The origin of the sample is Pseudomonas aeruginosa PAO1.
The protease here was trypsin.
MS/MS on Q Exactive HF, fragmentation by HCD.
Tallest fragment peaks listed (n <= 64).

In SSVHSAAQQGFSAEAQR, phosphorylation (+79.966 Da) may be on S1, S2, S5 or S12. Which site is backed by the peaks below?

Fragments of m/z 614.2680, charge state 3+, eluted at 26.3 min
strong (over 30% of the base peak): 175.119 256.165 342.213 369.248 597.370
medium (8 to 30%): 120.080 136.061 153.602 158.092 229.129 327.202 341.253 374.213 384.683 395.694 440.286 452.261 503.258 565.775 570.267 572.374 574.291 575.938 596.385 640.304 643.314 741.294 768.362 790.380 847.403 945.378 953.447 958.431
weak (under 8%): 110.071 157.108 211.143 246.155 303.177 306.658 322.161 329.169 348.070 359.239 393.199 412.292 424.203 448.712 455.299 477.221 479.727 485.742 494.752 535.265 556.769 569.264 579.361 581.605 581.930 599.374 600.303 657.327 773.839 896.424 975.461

SSVHSAAQQGFS(+79.97)AEAQR, modified at S12. Take b7 at 640.304, y6 at 741.294 and b8 at 768.362: this evidence fits S12 and not S5. The signal assigned to b7 at 640.304, y6 at 741.294 and b8 at 768.362 is compatible with S12 and not with S2. Take b7 at 640.304, y6 at 741.294 and b8 at 768.362: this evidence fits S12 and not S1.

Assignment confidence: high, 99%
Ion assignments: 175.119 (y1); 303.177 (y2); 374.213 (y3); 503.258 (y4); 574.291 (y5); 741.294 (y6); 945.378 (y8); 569.264 (b6); 640.304 (b7); 768.362 (b8); 384.683 (b8++); 896.424 (b9); 448.712 (b9++); 953.447 (b10); 477.221 (b10++); 157.108 (y1-H2O); 158.092 (y1-NH3); 643.314 (y6-H3PO4); 322.161 (y6-H3PO4++); 790.380 (y7-H3PO4); 395.694 (y7-H3PO4++); 847.403 (y8-H3PO4); 424.203 (y8-H3PO4++); 975.461 (y9-H3PO4); 581.605 (precursor-H3PO4+++); 110.071 (Imm-H); 120.080 (Imm-F)